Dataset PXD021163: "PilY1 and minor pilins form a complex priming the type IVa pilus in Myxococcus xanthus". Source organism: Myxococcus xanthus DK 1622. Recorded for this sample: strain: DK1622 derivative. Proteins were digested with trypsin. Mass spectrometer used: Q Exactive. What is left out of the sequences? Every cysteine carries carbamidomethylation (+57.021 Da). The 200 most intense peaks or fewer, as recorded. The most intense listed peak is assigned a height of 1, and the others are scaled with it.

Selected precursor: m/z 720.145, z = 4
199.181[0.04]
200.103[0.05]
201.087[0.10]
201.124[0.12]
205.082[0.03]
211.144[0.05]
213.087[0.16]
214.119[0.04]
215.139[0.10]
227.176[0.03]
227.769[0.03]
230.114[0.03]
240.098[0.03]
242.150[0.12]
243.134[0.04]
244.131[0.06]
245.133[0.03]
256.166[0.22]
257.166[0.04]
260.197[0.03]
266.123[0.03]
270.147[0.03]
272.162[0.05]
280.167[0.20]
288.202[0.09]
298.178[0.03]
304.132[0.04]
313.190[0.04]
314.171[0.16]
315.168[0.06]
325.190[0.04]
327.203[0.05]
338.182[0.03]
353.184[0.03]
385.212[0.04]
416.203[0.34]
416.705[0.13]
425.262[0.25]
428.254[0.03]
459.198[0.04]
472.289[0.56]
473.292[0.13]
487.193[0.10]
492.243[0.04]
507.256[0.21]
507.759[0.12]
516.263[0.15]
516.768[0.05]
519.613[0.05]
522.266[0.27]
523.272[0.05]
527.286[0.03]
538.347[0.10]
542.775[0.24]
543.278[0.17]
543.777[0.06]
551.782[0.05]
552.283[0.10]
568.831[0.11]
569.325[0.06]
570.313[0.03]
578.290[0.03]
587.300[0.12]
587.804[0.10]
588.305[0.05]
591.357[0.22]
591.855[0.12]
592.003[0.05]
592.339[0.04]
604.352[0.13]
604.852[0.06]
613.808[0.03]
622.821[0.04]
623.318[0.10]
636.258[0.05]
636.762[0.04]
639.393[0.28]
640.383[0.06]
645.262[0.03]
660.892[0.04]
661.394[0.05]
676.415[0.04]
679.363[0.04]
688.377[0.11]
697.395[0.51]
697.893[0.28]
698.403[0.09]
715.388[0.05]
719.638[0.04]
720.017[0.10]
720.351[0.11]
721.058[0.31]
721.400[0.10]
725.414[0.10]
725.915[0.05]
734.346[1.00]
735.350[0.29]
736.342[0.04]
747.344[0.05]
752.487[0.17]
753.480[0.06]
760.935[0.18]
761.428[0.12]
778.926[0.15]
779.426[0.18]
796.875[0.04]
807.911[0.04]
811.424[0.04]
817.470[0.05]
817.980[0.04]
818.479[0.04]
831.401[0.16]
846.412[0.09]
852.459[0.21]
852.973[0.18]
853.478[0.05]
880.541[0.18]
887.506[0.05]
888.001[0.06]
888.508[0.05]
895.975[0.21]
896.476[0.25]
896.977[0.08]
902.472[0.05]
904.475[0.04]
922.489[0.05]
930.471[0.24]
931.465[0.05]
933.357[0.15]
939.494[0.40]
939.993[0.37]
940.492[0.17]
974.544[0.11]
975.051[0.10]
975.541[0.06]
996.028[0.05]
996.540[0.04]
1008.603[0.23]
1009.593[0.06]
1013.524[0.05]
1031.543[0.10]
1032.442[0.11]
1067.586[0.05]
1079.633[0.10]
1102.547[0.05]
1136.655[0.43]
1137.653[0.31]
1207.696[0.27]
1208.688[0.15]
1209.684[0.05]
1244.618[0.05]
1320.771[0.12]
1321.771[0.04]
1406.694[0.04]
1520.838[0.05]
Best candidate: RTTYPDPVTAAALAELAGAQQITIHLR, 0.99
Calculated monoisotopic mass: 2876.5508 Da; Intensity explained: 53%; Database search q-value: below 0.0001; Protein match: Pyridoxine 5'-phosphate synthase (pdxJ, Q1D499); Organism: Myxococcus xanthus
Assigned peaks: 288.202 y(2), 425.262 y(3), 538.347 y(4), 639.393 y(5), 752.487 y(6), 880.541 y(7), 1008.603 y(8), 1079.633 y(9), 1136.655 y(10), 568.831 y(10)++, 1207.696 y(11), 604.352 y(11)++, 1320.771 y(12), 660.892 y(12)++, 725.414 y(13)++, 1520.838 y(14), 760.935 y(14)++, 817.470 y(15)++, 974.544 y(19)++, 522.266 b(4), 734.346 b(6), 831.401 b(7), 416.203 b(7)++, 930.471 b(8), 516.263 b(9)++, 1102.547 b(10), 551.782 b(10)++, 587.300 b(11)++, 1244.618 b(12), 622.821 b(12)++, 679.363 b(13)++, 1013.524 b(9)-H2O, 507.256 b(9)-H2O++, 542.775 b(10)-H2O++, 578.290 b(11)-H2O++, 613.808 b(12)-H2O++, 902.472 a(8), 200.103 internal AQ, 201.087 internal AE, 201.124 internal VT, 213.087 internal PD, 214.119 internal AAA, 215.139 internal IT, 242.150 internal QI, 243.134 internal EL, 244.131 internal TAA, 256.166 internal AAL, 272.162 internal VTA, 280.167 internal PVT-H2O, 298.178 internal PVT, 313.190 internal LAGA, 314.171 internal LAE, 315.168 internal TAAA, 327.203 internal AAAL, 416.705 b(7)++ 13C, 507.759 b(9)-H2O++ 13C, 516.768 b(9)++ 13C, 523.272 b(4) 13C, 543.278 b(10)-H2O++ 13C, 543.777 b(10)-H2O++ 13C2, 587.804 b(11)++ 13C, 588.305 b(11)++ 13C2, 604.852 y(11)++ 13C, 661.394 y(12)++ 13C, 725.915 y(13)++ 13C, 735.350 b(6) 13C, 975.051 y(19)++ 13C, 1137.653 y(10) 13C, 1321.771 y(12) 13C